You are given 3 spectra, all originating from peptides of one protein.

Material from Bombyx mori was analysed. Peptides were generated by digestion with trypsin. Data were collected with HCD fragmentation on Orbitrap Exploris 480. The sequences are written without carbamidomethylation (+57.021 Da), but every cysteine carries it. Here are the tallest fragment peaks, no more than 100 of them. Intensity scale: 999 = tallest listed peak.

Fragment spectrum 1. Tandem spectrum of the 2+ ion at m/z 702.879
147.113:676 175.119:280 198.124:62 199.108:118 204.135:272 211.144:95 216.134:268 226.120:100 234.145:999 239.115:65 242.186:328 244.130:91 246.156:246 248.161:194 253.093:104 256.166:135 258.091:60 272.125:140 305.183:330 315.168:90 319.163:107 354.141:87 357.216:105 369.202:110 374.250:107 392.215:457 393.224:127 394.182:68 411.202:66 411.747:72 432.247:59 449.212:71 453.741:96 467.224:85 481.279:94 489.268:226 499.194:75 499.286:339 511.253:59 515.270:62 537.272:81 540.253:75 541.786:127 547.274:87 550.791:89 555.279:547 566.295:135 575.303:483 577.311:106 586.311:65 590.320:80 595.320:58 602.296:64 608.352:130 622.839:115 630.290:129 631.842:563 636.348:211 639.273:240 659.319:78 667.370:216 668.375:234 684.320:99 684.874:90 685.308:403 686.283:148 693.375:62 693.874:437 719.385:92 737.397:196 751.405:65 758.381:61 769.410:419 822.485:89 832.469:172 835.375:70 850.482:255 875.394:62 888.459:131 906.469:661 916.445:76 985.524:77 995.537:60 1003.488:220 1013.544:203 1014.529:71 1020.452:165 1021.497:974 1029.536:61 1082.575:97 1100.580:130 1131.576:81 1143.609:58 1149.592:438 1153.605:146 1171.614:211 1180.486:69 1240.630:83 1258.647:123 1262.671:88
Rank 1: AALKDHTIYSASK
Estimated confidence: firm, 99%
Peak identities: [(147.113, "y(1)"), (216.134, "y(2)-H2O"), (234.145, "y(2)"), (239.115, "internal HT"), (242.186, "internal LK"), (244.130, "internal KD"), (253.093, "internal DH"), (256.166, "b(3)"), (305.183, "y(3)"), (354.141, "internal DHT"), (357.216, "internal LKD"), (369.202, "b(7)^2+"), (392.215, "y(4)"), (453.741, "y(8)^2+"), (467.224, "internal DHTI"), (481.279, "b(5)-H2O"), (499.286, "b(5)"), (511.253, "y(9)^2+"), (537.272, "y(5)-H2O"), (541.786, "b(10)-H2O^2+"), (550.791, "b(10)^2+"), (555.279, "y(5)"), (566.295, "y(10)-H2O^2+"), (575.303, "y(10)^2+"), (577.311, "b(11)-H2O^2+"), (586.311, "b(11)^2+"), (608.352, "a(6)"), (622.839, "y(11)-H2O^2+"), (631.842, "y(11)^2+"), (636.348, "b(6)"), (693.874, "precursor-H2O^2+"), (719.385, "b(7)-H2O"), (737.397, "b(7)"), (751.405, "y(7)-H2O"), (769.410, "y(7)"), (822.485, "a(8)"), (832.469, "b(8)-H2O"), (850.482, "b(8)"), (888.459, "y(8)-H2O"), (906.469, "y(8)"), (995.537, "b(9)-H2O"), (1003.488, "y(9)-H2O"), (1013.544, "b(9)"), (1021.497, "y(9)"), (1082.575, "b(10)-H2O"), (1100.580, "b(10)"), (1131.576, "y(10)-H2O"), (1149.592, "y(10)"), (1153.605, "b(11)-H2O"), (1171.614, "b(11)"), (1240.630, "b(12)-H2O"), (1258.647, "b(12)"), (1262.671, "y(11)")]

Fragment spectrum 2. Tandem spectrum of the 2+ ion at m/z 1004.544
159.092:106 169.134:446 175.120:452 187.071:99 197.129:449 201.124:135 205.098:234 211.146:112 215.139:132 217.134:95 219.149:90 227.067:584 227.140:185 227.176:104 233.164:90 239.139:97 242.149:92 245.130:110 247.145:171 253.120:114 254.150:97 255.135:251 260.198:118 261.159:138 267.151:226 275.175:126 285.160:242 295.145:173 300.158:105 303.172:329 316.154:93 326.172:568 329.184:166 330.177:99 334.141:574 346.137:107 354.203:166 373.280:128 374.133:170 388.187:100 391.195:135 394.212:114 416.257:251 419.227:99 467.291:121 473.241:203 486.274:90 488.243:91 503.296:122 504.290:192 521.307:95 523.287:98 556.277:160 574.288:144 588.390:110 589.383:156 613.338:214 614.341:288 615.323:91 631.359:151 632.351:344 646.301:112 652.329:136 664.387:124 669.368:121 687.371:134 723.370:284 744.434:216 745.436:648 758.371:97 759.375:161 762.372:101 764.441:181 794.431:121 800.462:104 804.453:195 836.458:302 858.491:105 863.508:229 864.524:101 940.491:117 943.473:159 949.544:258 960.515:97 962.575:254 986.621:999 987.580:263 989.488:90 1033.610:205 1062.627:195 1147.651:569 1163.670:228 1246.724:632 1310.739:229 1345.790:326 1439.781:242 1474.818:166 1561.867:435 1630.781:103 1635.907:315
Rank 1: FGEISEVVNAVVFLLSER
Estimated confidence: firm, 99%
Peak identities: [(175.120, "y(1)"), (205.098, "b(2)"), (300.158, "internal GEI"), (316.154, "internal SEV"), (334.141, "b(3)"), (391.195, "y(3)"), (486.274, "y(4)-H2O"), (664.387, "y(12)-H2O^2+"), (762.372, "b(7)"), (764.441, "y(6)"), (863.508, "y(7)"), (962.575, "y(8)"), (1033.610, "y(9)"), (1147.651, "y(10)"), (1246.724, "y(11)"), (1345.790, "y(12)"), (1474.818, "y(13)"), (1561.867, "y(14)")]

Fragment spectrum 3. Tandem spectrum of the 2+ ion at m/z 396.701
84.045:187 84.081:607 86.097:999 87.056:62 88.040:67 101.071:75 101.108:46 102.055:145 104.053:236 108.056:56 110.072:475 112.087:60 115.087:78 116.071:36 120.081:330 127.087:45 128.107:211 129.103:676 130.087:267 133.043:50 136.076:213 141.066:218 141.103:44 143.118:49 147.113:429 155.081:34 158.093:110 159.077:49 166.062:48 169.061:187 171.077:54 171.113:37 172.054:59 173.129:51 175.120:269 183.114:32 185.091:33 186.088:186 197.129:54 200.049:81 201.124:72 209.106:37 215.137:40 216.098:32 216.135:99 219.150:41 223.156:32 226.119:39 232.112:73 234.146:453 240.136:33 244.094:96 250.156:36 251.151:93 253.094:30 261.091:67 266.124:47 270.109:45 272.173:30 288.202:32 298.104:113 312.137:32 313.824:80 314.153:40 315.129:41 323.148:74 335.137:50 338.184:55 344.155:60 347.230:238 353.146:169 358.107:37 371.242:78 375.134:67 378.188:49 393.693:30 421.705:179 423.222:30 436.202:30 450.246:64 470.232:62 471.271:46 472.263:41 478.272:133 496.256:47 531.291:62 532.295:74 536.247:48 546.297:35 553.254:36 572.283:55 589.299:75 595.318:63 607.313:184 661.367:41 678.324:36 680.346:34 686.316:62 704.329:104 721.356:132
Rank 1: ANEMLSK
Estimated confidence: firm, 99%
Peak identities: [(84.045, "imm(E-H2O)"), (84.081, "imm(K-NH3)"), (86.097, "imm(L/I)"), (87.056, "imm(N)"), (101.108, "imm(K)"), (102.055, "imm(E)"), (104.053, "imm(M)"), (129.103, "y(1)-H2O"), (130.087, "y(1)-NH3"), (147.113, "y(1)"), (158.093, "a(2)"), (169.061, "b(2)-NH3"), (186.088, "b(2)"), (216.135, "y(2)-H2O"), (234.146, "y(2)"), (298.104, "b(3)-NH3"), (315.129, "b(3)"), (347.230, "y(3)"), (375.134, "internal NEM"), (478.272, "y(4)"), (589.299, "y(5)-H2O"), (607.313, "y(5)"), (704.329, "y(6)-NH3"), (721.356, "y(6)")]

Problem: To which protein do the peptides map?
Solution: Ketoreductase domain-containing protein (A0A8R1WJE0).

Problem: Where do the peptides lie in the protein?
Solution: AALKDHTIYSASK (141-153), ANEMLSK (197-203), FGEISEVVNAVVFLLSER (209-226).

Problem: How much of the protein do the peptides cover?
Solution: A total of 38 of 244 residues (16%).